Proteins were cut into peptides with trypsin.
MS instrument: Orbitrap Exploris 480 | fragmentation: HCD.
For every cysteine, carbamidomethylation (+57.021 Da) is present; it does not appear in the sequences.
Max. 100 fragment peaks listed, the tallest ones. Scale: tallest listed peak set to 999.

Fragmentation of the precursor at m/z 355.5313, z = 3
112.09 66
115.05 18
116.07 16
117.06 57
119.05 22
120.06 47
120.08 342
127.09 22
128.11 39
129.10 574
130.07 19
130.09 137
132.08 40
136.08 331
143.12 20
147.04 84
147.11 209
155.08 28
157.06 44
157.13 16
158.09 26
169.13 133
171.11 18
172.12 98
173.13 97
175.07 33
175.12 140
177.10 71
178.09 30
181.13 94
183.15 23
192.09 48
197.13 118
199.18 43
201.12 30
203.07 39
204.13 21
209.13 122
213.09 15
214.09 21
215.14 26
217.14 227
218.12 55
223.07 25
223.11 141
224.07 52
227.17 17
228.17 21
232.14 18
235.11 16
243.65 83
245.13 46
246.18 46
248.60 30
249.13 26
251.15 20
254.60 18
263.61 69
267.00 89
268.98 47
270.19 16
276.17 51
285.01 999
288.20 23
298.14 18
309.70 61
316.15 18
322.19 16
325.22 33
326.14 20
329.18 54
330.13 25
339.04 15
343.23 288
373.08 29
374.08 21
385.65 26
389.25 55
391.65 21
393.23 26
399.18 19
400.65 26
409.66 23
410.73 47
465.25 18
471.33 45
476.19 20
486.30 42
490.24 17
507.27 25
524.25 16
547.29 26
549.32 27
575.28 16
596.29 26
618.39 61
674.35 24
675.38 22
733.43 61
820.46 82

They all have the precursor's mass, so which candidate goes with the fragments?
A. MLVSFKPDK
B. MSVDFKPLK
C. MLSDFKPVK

MLSDFKPVK, labeled C.

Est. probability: 99%
Marked peaks: Imm-F at 120.08, y1-H2O at 129.10, y1-NH3 at 130.09, y1 at 147.11, a2 at 217.14, y2-H2O at 228.17, b2 at 245.13, y2 at 246.18, int LSD-H2O at 298.14, y5²⁺ at 309.70, int LSD at 316.15, y3-H2O at 325.22, y3 at 343.23, y7²⁺ at 410.73, y4 at 471.33, y5 at 618.39, y6 at 733.43, y7 at 820.46